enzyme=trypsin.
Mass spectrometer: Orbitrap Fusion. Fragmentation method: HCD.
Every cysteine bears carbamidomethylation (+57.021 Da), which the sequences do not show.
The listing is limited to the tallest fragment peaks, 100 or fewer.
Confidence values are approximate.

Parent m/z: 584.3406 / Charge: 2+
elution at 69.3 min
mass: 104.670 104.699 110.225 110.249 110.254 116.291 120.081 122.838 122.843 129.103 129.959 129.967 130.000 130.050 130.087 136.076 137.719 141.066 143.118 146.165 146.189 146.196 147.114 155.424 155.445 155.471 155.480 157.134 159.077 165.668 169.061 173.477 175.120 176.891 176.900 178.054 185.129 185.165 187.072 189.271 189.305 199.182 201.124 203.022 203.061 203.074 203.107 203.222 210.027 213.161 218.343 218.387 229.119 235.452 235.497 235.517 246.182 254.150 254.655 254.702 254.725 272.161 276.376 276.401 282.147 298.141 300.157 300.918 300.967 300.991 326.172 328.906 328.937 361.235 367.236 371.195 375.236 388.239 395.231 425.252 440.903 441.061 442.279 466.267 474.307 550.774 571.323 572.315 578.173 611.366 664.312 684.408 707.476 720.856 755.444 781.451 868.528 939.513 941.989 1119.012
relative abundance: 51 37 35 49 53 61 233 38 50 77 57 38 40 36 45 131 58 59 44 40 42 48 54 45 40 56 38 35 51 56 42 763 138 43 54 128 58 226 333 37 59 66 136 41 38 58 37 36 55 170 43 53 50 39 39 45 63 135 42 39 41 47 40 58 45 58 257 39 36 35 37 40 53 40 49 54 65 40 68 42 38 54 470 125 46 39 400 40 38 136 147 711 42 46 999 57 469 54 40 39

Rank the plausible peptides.
EGLLALEPAVR
Estimated probability: 0.99
Alternatives: n/a

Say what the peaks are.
{"157.134": "internal-LA-CO", "159.077": "a2", "169.061": "b2-H2O", "175.120": "y1", "185.129": "internal-LA", "187.072": "b2", "272.161": "a3", "282.147": "b3-H2O", "298.141": "internal-EPA", "300.157": "b3", "395.231": "b4-H2O", "425.252": "y4-NH3", "442.279": "y4", "466.267": "b5-H2O", "571.323": "y5", "684.408": "y6", "755.444": "y7", "868.528": "y8"}

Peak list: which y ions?
y1, y4, y5, y6, y7 and y8.

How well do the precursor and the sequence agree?
Error in ppm: +0.6 (calculated m/z 584.3402).

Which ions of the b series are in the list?
b2 and b3.

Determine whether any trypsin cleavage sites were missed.
No site was missed.